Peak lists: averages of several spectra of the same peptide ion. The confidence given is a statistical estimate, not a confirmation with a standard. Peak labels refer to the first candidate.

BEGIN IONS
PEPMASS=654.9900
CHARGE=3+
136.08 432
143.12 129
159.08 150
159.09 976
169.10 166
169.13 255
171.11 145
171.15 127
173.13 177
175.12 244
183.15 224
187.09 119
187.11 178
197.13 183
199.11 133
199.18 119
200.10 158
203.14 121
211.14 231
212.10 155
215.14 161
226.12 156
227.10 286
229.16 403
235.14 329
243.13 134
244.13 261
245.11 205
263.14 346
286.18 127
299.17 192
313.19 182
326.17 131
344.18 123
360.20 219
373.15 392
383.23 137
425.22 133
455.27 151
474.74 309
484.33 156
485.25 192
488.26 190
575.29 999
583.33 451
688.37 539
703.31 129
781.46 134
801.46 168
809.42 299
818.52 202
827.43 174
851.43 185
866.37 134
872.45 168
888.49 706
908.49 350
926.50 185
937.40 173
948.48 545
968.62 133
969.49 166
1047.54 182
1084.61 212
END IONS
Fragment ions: y1 = 175.12 | y3 = 360.20 | y4 = 488.26 | y5 = 575.29 | y6 = 688.37 | y7 = 801.46 | y8 = 888.49 | y10 = 1084.61 | b3 = 373.15 | a2 = 159.08 | immonium Y = 136.08 | immonium W = 159.09
Peptide candidates:
1) DAWLDYDPVSLISQGQR	0.99
Modifications: none; Explained intensity: 34%; Protein's organism: Escherichia coli; Residues whose order the peaks leave open: D1-W3, L4-D7, P8-V9, G15-Q16

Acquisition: Derived from Escherichia coli. Which fragmentation method? HCD.